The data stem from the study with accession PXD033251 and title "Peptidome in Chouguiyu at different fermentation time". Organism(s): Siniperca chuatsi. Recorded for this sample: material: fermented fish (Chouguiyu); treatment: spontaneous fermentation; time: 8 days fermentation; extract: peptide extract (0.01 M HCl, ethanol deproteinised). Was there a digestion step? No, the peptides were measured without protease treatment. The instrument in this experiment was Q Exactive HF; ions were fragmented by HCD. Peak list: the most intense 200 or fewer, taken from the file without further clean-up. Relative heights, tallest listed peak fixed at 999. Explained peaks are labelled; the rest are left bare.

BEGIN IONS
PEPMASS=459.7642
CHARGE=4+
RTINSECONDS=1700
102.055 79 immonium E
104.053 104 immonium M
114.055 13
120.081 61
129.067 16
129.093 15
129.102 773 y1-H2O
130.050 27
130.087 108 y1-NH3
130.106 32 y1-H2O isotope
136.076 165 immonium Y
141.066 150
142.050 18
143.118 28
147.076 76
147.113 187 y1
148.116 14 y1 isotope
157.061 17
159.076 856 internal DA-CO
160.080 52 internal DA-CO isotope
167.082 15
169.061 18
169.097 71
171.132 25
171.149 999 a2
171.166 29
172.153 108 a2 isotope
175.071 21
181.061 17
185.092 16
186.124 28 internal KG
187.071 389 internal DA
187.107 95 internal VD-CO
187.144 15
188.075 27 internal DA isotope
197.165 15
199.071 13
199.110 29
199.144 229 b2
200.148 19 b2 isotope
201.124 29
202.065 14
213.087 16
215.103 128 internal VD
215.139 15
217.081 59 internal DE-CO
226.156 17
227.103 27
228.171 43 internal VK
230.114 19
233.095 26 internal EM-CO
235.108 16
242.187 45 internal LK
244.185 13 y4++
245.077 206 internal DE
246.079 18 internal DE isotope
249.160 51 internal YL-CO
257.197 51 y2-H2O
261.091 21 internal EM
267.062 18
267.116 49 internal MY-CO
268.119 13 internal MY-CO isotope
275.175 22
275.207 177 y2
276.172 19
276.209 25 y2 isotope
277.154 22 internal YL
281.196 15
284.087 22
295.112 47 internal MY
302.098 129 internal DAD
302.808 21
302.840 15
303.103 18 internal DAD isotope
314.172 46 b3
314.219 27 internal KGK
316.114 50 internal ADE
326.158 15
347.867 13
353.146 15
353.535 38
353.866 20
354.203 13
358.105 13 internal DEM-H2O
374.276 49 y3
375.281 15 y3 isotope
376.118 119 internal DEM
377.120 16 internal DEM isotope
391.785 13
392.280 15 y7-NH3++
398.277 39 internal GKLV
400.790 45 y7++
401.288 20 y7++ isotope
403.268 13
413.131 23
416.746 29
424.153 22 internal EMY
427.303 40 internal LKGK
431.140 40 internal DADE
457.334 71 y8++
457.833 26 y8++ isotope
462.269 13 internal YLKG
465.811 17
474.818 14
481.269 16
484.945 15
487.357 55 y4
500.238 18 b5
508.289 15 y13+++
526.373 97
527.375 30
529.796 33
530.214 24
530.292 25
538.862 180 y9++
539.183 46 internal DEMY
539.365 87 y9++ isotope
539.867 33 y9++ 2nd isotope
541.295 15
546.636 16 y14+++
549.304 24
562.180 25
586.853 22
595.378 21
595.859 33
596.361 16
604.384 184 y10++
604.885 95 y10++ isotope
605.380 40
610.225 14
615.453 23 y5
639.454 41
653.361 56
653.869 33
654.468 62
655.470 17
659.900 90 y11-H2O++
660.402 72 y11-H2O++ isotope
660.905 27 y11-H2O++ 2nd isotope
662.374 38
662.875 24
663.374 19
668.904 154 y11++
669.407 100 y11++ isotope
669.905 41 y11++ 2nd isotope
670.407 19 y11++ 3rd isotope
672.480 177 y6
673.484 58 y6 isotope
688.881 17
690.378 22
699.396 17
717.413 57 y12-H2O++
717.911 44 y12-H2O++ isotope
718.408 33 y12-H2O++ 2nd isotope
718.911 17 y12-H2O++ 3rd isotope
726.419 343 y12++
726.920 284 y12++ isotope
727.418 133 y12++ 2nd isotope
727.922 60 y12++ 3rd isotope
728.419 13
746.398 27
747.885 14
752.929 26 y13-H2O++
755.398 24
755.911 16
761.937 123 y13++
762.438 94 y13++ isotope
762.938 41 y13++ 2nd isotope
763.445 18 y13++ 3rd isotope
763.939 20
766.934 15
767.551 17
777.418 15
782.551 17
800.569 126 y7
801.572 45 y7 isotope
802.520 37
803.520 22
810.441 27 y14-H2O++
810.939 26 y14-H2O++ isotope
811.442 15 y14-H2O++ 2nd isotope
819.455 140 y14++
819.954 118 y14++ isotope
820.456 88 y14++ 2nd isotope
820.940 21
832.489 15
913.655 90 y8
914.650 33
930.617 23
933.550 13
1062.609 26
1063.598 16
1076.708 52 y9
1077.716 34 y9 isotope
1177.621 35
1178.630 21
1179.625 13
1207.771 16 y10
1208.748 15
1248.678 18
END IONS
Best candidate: VVDADEMYLKGKLVKK, very high
PTMs: none
Theoretical neutral mass: 1835.0227 Da
Mass error: +2.7 ppm
Explained intensity: 79%
Order not fixed by the main ion series: none